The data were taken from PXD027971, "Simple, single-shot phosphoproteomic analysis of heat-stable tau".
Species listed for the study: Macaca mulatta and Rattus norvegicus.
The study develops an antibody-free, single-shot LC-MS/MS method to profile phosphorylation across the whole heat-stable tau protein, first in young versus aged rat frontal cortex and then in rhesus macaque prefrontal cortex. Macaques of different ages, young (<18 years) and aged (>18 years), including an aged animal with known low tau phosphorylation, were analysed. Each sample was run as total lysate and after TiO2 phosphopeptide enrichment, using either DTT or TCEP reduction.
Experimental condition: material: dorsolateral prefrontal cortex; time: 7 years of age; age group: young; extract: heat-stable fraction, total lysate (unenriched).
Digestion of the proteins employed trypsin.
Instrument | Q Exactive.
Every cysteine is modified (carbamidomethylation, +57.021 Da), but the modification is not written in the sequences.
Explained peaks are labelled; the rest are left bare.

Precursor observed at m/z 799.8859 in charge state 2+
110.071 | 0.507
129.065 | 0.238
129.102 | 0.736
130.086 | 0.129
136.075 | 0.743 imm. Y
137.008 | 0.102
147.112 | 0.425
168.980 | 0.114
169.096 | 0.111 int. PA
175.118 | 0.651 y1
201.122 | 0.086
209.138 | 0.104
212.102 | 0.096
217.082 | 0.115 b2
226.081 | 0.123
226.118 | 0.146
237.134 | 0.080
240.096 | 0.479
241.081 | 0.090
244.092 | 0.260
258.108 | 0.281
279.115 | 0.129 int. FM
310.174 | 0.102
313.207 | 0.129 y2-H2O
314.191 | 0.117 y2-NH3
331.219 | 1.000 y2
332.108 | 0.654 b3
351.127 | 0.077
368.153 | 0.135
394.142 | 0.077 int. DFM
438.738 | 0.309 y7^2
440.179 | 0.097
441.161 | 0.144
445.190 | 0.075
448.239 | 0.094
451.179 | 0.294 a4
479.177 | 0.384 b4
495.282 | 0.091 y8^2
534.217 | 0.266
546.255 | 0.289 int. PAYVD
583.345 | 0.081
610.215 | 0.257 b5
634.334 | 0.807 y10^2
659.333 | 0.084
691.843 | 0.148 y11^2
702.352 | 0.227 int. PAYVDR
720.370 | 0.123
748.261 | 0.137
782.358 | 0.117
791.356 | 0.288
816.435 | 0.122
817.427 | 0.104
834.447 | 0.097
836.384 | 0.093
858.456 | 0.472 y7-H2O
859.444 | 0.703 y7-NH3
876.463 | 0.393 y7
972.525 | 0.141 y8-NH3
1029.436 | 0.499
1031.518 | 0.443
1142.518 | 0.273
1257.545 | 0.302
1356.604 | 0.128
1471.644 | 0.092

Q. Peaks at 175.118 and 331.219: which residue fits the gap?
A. The match is arginine (R): gap 156.101, residue mass 156.101.

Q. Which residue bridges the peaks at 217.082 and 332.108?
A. The gap equals 115.026 and corresponds to aspartate (D), which has a residue mass of 115.027.

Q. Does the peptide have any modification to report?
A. None to report.

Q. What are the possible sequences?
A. SEDFMLPAYVDRR - 0.99